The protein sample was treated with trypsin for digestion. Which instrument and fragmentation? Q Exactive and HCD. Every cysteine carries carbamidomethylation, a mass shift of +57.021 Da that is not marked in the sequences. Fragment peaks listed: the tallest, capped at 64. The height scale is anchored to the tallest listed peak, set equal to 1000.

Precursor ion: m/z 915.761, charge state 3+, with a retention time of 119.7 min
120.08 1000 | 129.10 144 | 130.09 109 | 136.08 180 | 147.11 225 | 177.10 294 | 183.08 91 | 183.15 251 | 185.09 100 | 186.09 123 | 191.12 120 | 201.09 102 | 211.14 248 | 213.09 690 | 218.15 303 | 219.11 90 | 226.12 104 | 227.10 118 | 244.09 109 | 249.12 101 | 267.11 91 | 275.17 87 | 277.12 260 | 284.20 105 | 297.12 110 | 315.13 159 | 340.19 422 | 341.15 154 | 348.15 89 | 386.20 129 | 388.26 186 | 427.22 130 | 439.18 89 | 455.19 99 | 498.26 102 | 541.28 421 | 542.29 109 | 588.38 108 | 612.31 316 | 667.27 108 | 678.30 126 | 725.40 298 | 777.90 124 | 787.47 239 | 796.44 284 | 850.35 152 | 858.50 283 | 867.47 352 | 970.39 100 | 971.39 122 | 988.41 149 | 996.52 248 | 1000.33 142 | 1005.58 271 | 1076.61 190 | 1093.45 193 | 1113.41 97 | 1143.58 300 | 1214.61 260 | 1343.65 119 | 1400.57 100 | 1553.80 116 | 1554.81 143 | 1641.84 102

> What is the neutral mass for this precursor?
2744.261 Da, the result of (m/z minus 1.00728) times 3.

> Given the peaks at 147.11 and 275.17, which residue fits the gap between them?
The observed gap, 128.06, agrees with the residue mass of glutamine (Q), 128.06.

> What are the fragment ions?
147.11 y1 +K, 275.17 y2 +Q, 541.28 y4 +HE, 612.31 y5 +A, 725.40 y6 +L, 796.44 y7 +A, 867.47 y8 +A, 996.52 y9 +E, 1143.58 y10 +F, 1214.61 y11 +A, 1343.65 y12 +E, 1553.80 y14 +PL, 129.10 y1-H2O, 130.09 y1-NH3, 386.20 y3-H2O, 177.10 a2, 340.19 int PLE, 341.15 int PEN, 348.15 int EAF, 427.22 int SPLE, 439.18 int PDPE, 455.19 int PENN, 667.27 int PDPENN, 120.08 immonium F, 136.08 immonium Y, 1554.81 y14 iso1

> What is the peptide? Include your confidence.
GFPDPENNYASPLEAFEAALAHEQK
P(correct): 99%

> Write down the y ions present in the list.
y1, y2, y4, y5, y6, y7, y8, y9, y10, y11, y12 and y14.

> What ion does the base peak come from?
For m/z 120.08, the assignment is immonium F: the immonium ion of phenylalanine.